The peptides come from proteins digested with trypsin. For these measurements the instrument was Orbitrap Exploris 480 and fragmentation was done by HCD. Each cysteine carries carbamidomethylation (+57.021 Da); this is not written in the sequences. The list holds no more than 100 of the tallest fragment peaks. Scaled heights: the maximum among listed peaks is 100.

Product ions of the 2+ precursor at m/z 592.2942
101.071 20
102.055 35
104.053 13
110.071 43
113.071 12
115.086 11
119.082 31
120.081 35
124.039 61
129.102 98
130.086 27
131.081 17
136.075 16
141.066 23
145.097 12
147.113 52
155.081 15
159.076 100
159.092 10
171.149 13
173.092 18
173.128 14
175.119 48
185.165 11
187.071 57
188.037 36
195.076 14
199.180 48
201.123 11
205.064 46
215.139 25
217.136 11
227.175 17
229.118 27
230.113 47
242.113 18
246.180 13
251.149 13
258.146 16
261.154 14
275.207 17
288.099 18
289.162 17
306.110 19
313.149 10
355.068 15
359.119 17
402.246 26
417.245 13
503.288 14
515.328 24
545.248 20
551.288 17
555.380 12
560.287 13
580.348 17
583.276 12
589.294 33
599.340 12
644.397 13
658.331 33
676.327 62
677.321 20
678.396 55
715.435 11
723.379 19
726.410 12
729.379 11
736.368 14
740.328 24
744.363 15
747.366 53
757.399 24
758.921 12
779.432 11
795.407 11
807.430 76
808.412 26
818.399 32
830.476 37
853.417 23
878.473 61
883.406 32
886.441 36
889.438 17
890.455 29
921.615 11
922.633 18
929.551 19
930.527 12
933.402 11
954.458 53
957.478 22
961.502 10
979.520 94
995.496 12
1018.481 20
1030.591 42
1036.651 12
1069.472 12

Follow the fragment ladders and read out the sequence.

Charge 2+ and m/z 592.2942 put the neutral mass of the precursor at 1182.574 Da.

y ions in order from the C-terminus, measured from water plus a proton (19.018):
y1 175.119: +156.101 = R
y2 289.162: +114.043 = N
y3 402.246: +113.084 = L/I
y4 515.328: +113.082 = L/I
y5 678.396: +163.068 = Y
y6 807.430: +129.034 = E
y7 878.473: +71.043 = A
y8 979.520: +101.047 = T
Subtract the last y ion from the whole peptide (MH+): 204.06 = possibly G + M(+15.99)

b ladder as read from the N-terminus, with a proton (1.007) as the base:
b2 205.064: +204.057 = possibly G + M(+15.99)
b3 306.110: +101.046 = T

Together the steps give [204.057]TAEYLLNR, with each open stretch written as its mass. Read L as L or I.

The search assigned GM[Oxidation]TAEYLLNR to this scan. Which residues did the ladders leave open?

The gap of 204.057 is GM[Oxidation], calculated 204.057.
Calculated mass 1182.570 Da; observed 1182.574 Da.

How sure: near certain, 99%
Peak identities: 979.520 is y8, 807.430 is y6, 878.473 is y7, 678.396 is y5, 175.119 is y1, 205.064 is b2, 102.055 is imm E, 402.246 is y3, 515.328 is y4, 141.066 is b2-CH4SO, 306.110 is b3, 242.113 is b3-CH4SO, 288.099 is b3-H2O, 289.162 is y2, 136.075 is imm Y, 104.053 is imm M, 313.149 is b4-CH4SO, 961.502 is y8-H2O